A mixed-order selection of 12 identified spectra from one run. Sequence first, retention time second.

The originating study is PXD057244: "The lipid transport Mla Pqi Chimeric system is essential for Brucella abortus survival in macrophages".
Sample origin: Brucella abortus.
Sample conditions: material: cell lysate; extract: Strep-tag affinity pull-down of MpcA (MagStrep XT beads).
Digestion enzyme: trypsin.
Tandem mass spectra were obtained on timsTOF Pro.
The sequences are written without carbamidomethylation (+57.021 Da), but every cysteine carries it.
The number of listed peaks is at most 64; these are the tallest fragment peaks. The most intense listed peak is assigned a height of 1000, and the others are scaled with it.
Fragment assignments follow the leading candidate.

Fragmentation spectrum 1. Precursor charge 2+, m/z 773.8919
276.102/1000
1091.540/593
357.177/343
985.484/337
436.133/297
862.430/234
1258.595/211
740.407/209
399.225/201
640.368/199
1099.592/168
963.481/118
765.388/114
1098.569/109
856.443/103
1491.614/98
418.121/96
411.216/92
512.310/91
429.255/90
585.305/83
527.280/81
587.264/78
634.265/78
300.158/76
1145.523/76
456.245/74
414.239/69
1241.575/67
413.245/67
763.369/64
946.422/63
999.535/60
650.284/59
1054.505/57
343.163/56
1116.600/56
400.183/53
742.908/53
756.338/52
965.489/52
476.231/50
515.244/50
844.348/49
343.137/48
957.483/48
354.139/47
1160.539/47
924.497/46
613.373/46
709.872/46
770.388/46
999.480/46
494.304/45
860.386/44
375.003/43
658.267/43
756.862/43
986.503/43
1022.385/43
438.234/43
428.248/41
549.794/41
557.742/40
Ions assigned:
- internal ALD, 300.16
- internal DVGA, 343.16
- b4, 357.18
- internal ALDV, 399.23
- a5, 428.25
- b5-18, 438.23
- b5, 456.25
- y5, 650.28
- y13^2+, 709.87
- y6, 763.37
- precursor-17^2+, 765.39
- y7, 862.43
- y8, 963.48
- y10, 1091.54
Sequence: GALDVGATVINEEMK
Certainty: firm, 99%
tR = 39.4 min

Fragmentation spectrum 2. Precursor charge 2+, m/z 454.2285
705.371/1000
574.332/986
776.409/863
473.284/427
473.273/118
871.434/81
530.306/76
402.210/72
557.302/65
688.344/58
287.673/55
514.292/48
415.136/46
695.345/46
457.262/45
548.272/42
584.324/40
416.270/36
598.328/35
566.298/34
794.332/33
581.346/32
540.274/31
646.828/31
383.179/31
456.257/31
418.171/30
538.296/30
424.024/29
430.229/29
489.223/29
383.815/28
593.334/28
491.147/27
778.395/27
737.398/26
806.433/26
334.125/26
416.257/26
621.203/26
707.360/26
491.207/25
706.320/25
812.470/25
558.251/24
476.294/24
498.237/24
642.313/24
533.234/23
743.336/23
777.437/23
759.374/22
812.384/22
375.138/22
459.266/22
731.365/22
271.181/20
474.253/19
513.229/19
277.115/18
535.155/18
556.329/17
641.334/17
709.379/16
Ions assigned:
- b3, 334.13
- y4-17, 456.26
- y4, 473.28
- y5-17, 557.30
- y5, 574.33
- y6-17, 688.34
- y6, 705.37
- y7, 776.41
Sequence: MAMTGQIR
Certainty: firm, 99%
tR = 18.2 min

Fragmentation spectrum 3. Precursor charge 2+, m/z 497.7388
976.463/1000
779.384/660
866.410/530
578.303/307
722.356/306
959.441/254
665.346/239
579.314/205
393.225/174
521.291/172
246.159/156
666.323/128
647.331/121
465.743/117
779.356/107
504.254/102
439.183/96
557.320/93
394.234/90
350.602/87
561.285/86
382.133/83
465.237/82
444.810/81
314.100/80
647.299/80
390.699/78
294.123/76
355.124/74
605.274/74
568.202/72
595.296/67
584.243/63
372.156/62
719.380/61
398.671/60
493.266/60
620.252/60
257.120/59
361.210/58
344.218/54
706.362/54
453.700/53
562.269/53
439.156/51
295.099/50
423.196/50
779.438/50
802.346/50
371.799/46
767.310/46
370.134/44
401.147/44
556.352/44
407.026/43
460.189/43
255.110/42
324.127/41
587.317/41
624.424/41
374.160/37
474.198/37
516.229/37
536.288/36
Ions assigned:
- y2, 246.16
- b3-18, 255.11
- y3, 393.23
- b6, 474.20
- y4-17, 504.25
- y4, 521.29
- y5-17, 561.29
- y5, 578.30
- b7-18, 584.24
- y6-18, 647.33
- y6, 665.35
- y7, 722.36
- y8, 779.38
- b9-18, 802.35
- y9, 866.41
Sequence: QSGGSGQFAR
Certainty: firm, 99%
tR = 9.3 min

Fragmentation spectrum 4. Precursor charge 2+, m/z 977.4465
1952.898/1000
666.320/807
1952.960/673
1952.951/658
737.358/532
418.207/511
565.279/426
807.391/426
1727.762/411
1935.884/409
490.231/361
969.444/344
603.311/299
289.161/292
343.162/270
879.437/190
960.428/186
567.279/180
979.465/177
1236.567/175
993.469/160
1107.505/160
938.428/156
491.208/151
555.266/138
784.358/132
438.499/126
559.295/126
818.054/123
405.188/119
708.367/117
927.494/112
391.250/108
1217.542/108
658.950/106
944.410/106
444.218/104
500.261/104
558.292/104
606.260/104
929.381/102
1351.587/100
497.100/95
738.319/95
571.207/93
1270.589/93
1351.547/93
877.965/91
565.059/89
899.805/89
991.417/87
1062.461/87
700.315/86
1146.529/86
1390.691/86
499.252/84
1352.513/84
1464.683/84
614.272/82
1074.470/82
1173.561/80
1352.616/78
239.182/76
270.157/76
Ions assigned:
- y2, 289.16
- b3, 343.16
- y3, 418.21
- b4, 490.23
- y4, 565.28
- b5, 603.31
- y5, 666.32
- y6, 737.36
- y8, 879.44
- b8-17, 944.41
- y9, 993.47
- y10, 1107.51
- b10, 1146.53
- b11, 1217.54
- y11, 1236.57
- b12-18, 1270.59
- y12, 1351.59
- y13, 1464.68
Sequence: NIDFLDENNAAATFENR
Certainty: firm, 99%
tR = 40.3 min

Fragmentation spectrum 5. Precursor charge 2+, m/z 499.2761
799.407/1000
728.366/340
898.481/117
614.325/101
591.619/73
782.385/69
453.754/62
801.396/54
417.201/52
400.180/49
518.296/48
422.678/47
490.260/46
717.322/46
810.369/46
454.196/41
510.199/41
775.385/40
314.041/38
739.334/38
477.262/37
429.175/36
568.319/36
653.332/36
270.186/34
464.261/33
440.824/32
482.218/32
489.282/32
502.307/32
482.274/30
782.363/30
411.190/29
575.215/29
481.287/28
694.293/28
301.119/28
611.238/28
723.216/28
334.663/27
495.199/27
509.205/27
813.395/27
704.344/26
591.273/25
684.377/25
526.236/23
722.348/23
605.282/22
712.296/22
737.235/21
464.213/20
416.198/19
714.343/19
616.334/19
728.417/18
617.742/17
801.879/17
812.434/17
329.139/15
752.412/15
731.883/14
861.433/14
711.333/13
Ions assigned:
- b3, 270.19
- internal VAND, 400.18
- y4-18, 481.29
- b5-17, 482.22
- y4-17, 482.27
- precursor-18^2+, 490.26
- y5, 614.33
- y6-17, 711.33
- y6, 728.37
- y7-17, 782.39
- y7, 799.41
- y8, 898.48
Sequence: VVANDPQVR
Certainty: firm, 98%
tR = 12.2 min

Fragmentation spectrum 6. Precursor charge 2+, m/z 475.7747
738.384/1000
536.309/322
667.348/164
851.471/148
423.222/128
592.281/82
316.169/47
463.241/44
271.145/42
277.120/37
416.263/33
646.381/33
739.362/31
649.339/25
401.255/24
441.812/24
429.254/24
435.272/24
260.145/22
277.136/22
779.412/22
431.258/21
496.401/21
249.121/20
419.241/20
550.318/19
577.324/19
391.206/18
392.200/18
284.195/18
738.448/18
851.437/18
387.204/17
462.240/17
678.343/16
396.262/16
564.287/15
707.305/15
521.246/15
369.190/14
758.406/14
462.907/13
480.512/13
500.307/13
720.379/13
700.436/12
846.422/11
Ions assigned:
- internal FE-28, 249.12
- y4-17^2+, 260.15
- internal FE, 277.12
- b3, 284.20
- internal LAM, 316.17
- internal MIF, 392.20
- y3, 423.22
- internal LAMI, 429.25
- internal MIFE, 521.25
- y4, 536.31
- y5-18, 649.34
- y5, 667.35
- y6-18, 720.38
- y6, 738.38
- y7, 851.47
Sequence: VLAMIFEK
Certainty: firm, 99%
tR = 38.7 min

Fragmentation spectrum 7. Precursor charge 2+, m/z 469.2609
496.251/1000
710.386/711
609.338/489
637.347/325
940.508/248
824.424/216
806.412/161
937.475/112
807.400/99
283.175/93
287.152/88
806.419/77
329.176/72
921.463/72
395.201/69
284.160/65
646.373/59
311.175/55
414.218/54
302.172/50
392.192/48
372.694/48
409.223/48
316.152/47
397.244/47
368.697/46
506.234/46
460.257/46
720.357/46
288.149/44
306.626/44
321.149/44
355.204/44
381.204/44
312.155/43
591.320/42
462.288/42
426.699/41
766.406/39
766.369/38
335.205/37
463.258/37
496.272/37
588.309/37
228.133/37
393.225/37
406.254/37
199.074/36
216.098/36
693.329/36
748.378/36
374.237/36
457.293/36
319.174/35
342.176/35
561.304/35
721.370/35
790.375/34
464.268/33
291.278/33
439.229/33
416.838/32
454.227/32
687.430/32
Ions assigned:
- internal NT, 216.10
- b2, 228.13
- internal TIS-18, 284.16
- internal TIS, 302.17
- b3-18, 311.18
- b3-17, 312.16
- y2-17, 321.15
- b3, 329.18
- y3-17, 392.19
- y3, 409.22
- precursor-18^2+, 460.26
- y4, 496.25
- y5-18, 591.32
- y5, 609.34
- y6, 710.39
- y7-18, 806.42
- y7-17, 807.40
- y7, 824.42
Sequence: LNTISAYR
Certainty: firm, 99%
tR = 19.4 min

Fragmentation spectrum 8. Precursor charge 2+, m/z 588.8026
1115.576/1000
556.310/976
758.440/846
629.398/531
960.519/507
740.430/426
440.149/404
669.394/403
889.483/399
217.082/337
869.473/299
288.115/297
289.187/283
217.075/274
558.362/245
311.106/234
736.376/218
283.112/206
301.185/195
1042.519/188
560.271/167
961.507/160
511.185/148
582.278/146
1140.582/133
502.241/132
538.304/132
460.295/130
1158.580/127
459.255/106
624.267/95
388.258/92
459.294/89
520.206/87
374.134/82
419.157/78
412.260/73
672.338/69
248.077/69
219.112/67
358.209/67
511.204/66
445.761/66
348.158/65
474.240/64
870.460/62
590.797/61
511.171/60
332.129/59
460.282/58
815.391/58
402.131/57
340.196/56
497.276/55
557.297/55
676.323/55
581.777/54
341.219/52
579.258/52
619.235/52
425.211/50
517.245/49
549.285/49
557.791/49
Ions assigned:
- b2, 217.08
- b3, 288.12
- y3, 289.19
- internal EAM, 332.13
- internal AVAV, 341.22
- y4, 388.26
- b4, 419.16
- y5, 459.29
- y6, 558.36
- b6, 619.24
- y7, 629.40
- y8-18, 740.43
- y8, 758.44
- y9, 889.48
- y10, 960.52
Sequence: SEAMEAVAVAAK
Certainty: firm, 99%
tR = 24.3 min

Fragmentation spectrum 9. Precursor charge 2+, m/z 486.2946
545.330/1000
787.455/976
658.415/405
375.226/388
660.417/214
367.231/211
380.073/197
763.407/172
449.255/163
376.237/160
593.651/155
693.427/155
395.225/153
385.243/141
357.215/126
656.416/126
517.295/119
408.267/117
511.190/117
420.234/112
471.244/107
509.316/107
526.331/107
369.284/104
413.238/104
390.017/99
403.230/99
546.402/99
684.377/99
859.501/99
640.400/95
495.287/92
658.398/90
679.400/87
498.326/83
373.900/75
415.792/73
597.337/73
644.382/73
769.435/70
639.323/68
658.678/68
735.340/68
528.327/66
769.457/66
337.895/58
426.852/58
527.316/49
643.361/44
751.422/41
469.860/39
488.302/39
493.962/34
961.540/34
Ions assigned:
- y3-18, 357.22
- y3, 375.23
- internal LEIG, 413.24
- y4, 488.30
- y5-18, 527.32
- y5, 545.33
- y6-18, 640.40
- y6, 658.42
- y7-18, 769.44
- y7, 787.46
Sequence: ALEIGLIDK
Certainty: firm, 99%
tR = 36.8 min

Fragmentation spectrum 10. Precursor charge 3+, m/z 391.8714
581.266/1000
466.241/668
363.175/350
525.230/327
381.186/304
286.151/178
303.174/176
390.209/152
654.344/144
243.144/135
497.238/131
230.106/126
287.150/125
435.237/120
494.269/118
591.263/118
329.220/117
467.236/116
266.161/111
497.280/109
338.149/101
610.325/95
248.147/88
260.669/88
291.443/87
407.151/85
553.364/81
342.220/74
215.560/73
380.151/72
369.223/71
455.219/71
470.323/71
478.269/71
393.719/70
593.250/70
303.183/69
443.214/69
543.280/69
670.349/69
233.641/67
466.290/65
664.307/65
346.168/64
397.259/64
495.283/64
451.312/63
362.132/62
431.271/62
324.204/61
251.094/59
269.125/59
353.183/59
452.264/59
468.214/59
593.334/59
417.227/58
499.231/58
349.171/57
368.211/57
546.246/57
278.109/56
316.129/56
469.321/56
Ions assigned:
- b2-18, 248.15
- b2, 266.16
- y2-17, 286.15
- y2, 303.17
- b6-17^2+, 346.17
- b3-18, 363.18
- b3, 381.19
- internal DYQ, 407.15
- internal DIVD, 443.21
- y3, 466.24
- b4, 494.27
- y4, 581.27
- b5, 593.33
Sequence: HKDIVDYQR
Certainty: firm, 99%
tR = 11.8 min

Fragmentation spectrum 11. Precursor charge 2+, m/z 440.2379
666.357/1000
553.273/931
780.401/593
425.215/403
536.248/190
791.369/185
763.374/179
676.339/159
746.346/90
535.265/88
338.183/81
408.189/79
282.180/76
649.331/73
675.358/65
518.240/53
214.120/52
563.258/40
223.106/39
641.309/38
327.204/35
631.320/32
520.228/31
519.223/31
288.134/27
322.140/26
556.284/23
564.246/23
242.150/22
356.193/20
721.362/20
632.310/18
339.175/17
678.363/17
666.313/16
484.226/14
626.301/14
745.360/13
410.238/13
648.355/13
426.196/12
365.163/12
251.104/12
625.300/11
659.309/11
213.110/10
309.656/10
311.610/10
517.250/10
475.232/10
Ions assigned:
- b2, 214.12
- internal SY-28, 223.11
- internal IQ, 242.15
- internal SY, 251.10
- b3, 327.20
- y2, 338.18
- internal NIQ, 356.19
- y3-17, 408.19
- y3, 425.22
- y4-18, 535.27
- y4-17, 536.25
- y4, 553.27
- y5-17, 649.33
- y5, 666.36
- y6-17, 763.37
- y6, 780.40
Sequence: VNIQSYR
Certainty: firm, 99%
tR = 17.0 min

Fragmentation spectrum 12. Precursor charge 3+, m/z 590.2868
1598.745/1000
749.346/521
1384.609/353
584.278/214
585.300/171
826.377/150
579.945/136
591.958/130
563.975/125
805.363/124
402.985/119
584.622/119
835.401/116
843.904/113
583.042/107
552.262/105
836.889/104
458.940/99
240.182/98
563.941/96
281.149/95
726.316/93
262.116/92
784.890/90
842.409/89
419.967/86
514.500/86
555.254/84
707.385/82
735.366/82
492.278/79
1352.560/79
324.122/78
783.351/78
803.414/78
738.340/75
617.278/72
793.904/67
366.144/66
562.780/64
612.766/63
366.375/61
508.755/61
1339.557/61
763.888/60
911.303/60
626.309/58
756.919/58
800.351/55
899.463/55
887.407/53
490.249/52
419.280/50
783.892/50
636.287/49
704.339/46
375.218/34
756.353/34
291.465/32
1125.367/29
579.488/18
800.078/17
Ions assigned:
- y5^2+, 281.15
- y3, 375.22
- y4, 490.25
- y9-17^2+, 555.25
- precursor-18^3+, 584.28
- y12^2+, 749.35
- y14-18^2+, 826.38
- y14^2+, 835.40
- y11, 1384.61
- y13, 1598.75
Sequence: VATLEEDRYMADDLK
Certainty: firm, 99%
tR = 29.5 min